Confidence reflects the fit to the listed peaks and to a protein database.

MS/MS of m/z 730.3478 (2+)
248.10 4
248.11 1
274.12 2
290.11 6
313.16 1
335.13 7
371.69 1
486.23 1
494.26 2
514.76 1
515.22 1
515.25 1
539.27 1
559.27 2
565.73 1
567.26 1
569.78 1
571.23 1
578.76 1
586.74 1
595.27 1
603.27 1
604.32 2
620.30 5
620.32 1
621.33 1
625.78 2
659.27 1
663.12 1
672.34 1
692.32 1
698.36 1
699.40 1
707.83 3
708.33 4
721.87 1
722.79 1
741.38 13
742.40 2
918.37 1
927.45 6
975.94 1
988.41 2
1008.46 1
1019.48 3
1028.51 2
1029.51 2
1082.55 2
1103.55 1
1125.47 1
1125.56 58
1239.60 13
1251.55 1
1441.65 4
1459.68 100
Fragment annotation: 604.32 [y5], 741.38 [y6], 927.45 [y7], 1028.51 [y8], 514.76 [y8^2], 1125.56 [y9], 1239.60 [y10], 620.30 [y10^2], 335.13 [b2], 515.22 [b4-H2O], 1459.68 [prec], 1029.51 [y8 isotope]
Possible peptides:
- [Carbamidomethyl]-YNPTWHC[Carbamidomethyl]IVGR	good
Elemental formula: C65H94N20O17S
Precursor error: -1.1 ppm
Precursor neutral mass: 1458.681 Da

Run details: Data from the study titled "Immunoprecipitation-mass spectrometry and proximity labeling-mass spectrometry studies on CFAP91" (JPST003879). The sample derives from Mus musculus. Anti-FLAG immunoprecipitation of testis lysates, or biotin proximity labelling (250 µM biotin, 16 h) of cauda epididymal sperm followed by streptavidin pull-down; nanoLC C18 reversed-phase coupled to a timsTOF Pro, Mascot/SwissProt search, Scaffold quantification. Experimental condition: method: nanoLC-MS/MS, timsTOF Pro. The protein sample was treated with trypsin for digestion.